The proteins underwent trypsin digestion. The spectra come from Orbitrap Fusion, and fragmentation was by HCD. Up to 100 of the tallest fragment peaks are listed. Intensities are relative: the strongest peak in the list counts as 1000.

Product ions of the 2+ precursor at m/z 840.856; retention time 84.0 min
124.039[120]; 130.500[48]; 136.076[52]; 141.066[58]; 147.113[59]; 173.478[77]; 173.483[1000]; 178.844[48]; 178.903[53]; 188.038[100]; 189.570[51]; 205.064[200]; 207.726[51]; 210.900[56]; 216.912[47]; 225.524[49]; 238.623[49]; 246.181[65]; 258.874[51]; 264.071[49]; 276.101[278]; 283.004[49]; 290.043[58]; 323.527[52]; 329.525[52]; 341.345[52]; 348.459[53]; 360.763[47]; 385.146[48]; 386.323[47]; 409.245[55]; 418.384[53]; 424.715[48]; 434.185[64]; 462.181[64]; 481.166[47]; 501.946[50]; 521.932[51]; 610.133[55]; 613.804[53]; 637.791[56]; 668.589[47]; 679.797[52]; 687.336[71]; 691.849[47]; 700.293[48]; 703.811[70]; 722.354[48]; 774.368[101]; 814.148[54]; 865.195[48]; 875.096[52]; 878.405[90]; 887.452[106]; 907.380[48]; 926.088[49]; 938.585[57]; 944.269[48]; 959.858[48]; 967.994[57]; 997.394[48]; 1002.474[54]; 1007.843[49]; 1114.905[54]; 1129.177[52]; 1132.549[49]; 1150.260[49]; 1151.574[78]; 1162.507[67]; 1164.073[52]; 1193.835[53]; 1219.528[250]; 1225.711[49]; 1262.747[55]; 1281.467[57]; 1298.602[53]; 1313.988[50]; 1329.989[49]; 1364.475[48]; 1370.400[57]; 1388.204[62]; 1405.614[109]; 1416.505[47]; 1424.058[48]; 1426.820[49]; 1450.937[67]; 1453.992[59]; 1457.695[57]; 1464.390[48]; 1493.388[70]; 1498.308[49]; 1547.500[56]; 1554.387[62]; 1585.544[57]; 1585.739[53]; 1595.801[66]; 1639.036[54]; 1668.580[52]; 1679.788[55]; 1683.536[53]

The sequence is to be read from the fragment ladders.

The precursor is at m/z 840.856, its charge is 2+, and its neutral mass is 1679.697 Da.

y ions, from the C-terminus, starting at water plus a proton (19.018):
y1 147.113: +128.095 = K
y2 246.181: +99.068 = V
y3 409.245: +163.064 = Y
y5 687.336: +278.091 = a gap that may be D + Y, or F + M, or M + M(+15.99) (this step gives no order)
y6 774.368: +87.032 = S
y7 887.452: +113.084 = L/I
y8 1002.474: +115.022 = D
y9 1162.507: +160.033 = C(+57.02)
y10 1219.528: +57.021 = G
y11 1405.614: +186.086 = W
Step from the last y ion to MH+: 275.09 = a gap that may be M(+15.99) + Q (this step gives no order)

b ions, from the N-terminus, starting at a proton (1.007):
b2 205.064: +204.057 = a gap that may be G + M(+15.99) (this step gives no order)
b3 276.101: +71.037 = A
b4 462.181: +186.080 = W

Putting the steps together: [gap 204.057]AWGC(+57.02)DLS[gap 278.091]YVK. This is not a full sequence. Mass does not tell L from I, so L stands for either.

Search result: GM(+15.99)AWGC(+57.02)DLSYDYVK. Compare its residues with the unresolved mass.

GM(+15.99) accounts for the 204.057 gap (calc. 204.057).
YD accounts for the 278.091 gap (calc. 278.090).
Peptide mass: 1679.696 Da (calculated).

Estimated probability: 0.99
Ions assigned: Y immonium (136.076), b2-CH4SO (141.066), y1 (147.113), b2 (205.064), y2 (246.181), b3 (276.101), y3 (409.245), a4 (434.185), b4 (462.181), y5 (687.336), y6 (774.368), y7 (887.452), y8 (1002.474), y9 (1162.507), y10 (1219.528), y11 (1405.614)